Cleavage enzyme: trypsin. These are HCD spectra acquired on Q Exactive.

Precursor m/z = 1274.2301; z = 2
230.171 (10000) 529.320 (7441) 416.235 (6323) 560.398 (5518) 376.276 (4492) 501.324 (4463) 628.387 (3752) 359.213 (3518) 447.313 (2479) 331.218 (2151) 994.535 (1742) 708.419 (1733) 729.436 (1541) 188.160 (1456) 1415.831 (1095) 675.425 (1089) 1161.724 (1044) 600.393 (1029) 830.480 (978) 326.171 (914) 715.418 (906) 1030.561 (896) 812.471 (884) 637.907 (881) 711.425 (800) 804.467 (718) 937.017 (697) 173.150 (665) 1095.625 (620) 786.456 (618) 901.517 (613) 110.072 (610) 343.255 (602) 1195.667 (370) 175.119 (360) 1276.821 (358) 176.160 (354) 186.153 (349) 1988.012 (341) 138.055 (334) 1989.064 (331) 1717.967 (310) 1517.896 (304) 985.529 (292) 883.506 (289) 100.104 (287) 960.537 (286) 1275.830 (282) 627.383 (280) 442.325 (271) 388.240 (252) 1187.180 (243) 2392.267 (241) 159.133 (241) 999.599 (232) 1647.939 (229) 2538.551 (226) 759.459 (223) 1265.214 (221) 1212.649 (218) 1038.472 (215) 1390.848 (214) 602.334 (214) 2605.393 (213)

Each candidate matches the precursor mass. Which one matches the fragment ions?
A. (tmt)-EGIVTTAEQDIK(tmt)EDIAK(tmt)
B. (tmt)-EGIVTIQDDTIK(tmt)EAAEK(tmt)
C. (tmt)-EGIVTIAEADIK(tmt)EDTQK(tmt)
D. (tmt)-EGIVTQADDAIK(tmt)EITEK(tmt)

Option A.

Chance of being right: 99%
Assigned peaks: 230.171 is intact tag; 529.320 is b3; 416.235 is b2; 560.398 is y3; 376.276 is y1; 501.324 is a3; 628.387 is b4; 359.213 is b1; 447.313 is y2; 331.218 is a1; 994.535 is b14(2+); 729.436 is b5; 675.425 is y4; 1161.724 is y6; 600.393 is a4; 830.480 is b6; 715.418 is int DIK(tmt)E; 1030.561 is b8; 812.471 is b6-H2O; 711.425 is b5-H2O; 804.467 is y5; 937.017 is b13(2+); 786.456 is y5-H2O; 901.517 is b7; 1717.967 is y11; 1517.896 is y9; 985.529 is b14-H2O(2+); 883.506 is b7-H2O; 960.537 is y13(2+); 388.240 is a2; 1265.214 is p-H2O(2+); 602.334 is int K(tmt)ED